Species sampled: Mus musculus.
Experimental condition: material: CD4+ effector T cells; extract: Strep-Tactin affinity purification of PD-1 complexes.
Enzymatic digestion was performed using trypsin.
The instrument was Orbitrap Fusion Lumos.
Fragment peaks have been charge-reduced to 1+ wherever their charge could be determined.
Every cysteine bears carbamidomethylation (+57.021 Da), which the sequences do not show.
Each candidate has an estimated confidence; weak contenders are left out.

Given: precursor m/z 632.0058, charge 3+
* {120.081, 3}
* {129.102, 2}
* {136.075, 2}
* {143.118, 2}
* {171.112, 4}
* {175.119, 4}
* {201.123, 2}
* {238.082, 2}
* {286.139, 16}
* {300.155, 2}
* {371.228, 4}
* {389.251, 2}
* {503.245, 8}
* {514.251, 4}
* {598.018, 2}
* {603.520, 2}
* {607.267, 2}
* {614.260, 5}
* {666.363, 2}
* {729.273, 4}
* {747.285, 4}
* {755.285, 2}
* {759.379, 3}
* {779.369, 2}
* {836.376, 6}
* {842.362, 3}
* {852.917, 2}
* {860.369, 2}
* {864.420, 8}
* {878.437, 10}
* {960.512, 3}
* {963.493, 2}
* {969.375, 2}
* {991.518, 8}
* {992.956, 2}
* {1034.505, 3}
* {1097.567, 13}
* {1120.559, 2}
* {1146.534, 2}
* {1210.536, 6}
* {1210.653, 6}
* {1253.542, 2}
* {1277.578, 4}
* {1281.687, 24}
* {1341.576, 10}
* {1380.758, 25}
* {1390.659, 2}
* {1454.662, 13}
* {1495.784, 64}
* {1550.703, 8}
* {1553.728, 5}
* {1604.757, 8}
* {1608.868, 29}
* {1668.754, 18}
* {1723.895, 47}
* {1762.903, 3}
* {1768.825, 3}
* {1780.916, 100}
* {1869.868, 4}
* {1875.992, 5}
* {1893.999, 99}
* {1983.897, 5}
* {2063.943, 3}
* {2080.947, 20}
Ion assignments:
y1: 175.119
y3: 389.251
y8: 960.512
y9: 1097.567
y10: 1210.653
y11: 1281.687
y12: 1380.758
y13: 1495.784
y14: 1608.868
y15: 1723.895
y16: 1780.916
b2: 171.112
b3: 286.139
b5: 514.251
y16-H2O: 1762.903
a2: 143.118
precursor: 1893.999
Call: LGDLDVALHQAKEDLTR [secure, 99%]
Chemical formula: C81H136N24O28
Theoretical neutral mass: 1892.9956 Da
Mass error: -0.0 ppm
Share of listed intensity explained: 67%
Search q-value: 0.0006
Neutral mass: 1892.996 Da
Residues the ladder does not order: Q10-D14, L15-T16